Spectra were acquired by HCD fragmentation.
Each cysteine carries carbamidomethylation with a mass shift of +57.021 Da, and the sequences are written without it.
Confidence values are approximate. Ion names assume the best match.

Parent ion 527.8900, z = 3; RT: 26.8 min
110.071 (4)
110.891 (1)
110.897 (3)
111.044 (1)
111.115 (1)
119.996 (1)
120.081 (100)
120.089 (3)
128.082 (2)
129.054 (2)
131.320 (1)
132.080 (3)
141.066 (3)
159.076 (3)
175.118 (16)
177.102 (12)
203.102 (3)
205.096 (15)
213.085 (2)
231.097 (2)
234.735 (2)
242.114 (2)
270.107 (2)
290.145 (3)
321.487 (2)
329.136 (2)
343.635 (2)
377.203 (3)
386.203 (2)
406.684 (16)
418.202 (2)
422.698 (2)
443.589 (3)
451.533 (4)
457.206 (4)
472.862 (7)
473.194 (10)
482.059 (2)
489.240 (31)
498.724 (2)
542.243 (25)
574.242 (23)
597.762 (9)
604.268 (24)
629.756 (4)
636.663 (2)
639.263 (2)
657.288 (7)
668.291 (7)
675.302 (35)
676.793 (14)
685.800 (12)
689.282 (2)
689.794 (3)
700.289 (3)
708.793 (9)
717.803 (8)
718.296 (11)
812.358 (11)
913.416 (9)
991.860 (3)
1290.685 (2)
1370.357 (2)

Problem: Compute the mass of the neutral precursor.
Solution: 1580.648 Da, where the mass equals 3 times (m/z − 1.00728).

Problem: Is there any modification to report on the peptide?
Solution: Yes: oxidation on M6.

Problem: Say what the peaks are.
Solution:
| m/z | ion |
|---|---|
| 175.118 | y(1) +R |
| 290.145 | y(2) +D |
| 418.202 | y(3) +Q |
| 489.240 | y(4) +A |
| 604.268 | y(5) +D |
| 675.302 | y(6) +A |
| 812.358 | y(7) +H |
| 406.684 | y(7)²⁺ |
| 913.416 | y(8) +T |
| 457.206 | y(8)²⁺ |
| 574.242 | y(10)²⁺ +SM(ox) |
| 689.282 | y(12)²⁺ +TE |
| 717.803 | y(13)²⁺ +G |
| 205.096 | b(2) +FG |
| 657.288 | y(6)-H2O |
| 542.243 | y(10)-CH4SO²⁺ |
| 629.756 | y(11)-H2O²⁺ |
| 685.800 | y(13)-CH4SO²⁺ |
| 708.793 | y(13)-H2O²⁺ |
| 177.102 | a(2) |
| 141.066 | internal GT-H2O |
| 159.076 | internal GT |
| 203.102 | internal TE-CO |
| 213.085 | internal TE-H2O |
| 231.097 | internal TE |
| 110.071 | imm. H |
| 120.081 | imm. F |

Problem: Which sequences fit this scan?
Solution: FGTESM(ox)THADAQDR
Confidence in the match: 99%

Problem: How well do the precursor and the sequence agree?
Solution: From the calculated m/z, 527.8915, an error of -2.8 ppm follows.